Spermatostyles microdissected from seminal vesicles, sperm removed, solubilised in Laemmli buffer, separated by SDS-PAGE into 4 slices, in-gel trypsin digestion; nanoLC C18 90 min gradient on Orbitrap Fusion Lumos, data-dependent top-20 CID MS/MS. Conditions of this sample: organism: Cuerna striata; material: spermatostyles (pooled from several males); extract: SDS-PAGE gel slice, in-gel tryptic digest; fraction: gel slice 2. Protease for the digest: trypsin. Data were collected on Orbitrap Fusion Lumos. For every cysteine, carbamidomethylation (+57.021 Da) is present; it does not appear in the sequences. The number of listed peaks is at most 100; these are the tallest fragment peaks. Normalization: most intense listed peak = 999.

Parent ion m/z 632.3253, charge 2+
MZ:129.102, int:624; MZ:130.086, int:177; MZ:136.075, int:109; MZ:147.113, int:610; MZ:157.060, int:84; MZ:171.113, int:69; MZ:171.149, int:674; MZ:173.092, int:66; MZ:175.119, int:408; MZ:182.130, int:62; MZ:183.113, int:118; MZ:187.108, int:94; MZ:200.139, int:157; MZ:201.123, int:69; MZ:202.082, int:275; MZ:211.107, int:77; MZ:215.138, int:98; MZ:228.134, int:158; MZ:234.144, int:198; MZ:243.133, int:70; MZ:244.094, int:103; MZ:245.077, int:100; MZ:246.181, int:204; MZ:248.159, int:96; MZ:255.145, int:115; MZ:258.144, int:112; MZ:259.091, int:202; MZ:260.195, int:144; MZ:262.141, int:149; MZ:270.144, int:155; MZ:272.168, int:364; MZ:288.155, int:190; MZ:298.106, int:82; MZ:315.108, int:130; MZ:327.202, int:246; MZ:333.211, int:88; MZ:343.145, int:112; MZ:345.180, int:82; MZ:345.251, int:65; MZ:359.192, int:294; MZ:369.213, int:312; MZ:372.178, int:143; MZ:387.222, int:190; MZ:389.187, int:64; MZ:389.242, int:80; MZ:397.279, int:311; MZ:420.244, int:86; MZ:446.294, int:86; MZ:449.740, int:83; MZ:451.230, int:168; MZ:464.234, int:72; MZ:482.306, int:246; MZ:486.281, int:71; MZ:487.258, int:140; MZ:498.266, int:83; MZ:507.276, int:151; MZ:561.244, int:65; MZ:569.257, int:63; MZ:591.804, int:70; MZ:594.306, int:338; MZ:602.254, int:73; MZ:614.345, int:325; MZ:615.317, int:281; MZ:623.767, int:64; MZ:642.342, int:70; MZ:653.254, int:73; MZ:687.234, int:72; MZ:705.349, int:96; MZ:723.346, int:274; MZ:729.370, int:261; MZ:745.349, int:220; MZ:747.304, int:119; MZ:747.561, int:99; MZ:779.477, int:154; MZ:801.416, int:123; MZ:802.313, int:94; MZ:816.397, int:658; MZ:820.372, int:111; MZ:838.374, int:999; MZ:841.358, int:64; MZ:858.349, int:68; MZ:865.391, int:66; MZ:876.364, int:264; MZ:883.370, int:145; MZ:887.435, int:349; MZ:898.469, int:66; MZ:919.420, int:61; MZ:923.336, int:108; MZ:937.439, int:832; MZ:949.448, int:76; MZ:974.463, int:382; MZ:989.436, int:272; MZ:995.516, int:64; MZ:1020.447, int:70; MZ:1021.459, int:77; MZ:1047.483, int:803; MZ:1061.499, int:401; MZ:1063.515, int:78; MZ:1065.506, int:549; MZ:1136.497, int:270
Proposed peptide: VVQVDESSSSVK [almost certain]
Modifications: none
Calculated mass: 1262.6354 Da
Precursor error: +0.5 ppm
Matched intensity: 36%
Bonds covered: 10 of 11
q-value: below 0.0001
Protein match: aspartate carbamoyltransferase (g.24307, A0A1B6FCL9)
Location: 20-31
Fragment annotation: 129.102: y1-18, 130.086: y1-17, 147.113: y1, 171.149: a2, 246.181: y2, 327.202: b3, 333.211: y3, 420.244: y4, 507.276: y5, 594.306: y6, 705.349: y7-18, 723.346: y7, 820.372: y8-18, 838.374: y8, 919.420: y9-18, 937.439: y9, 1047.483: y10-18, 1065.506: y10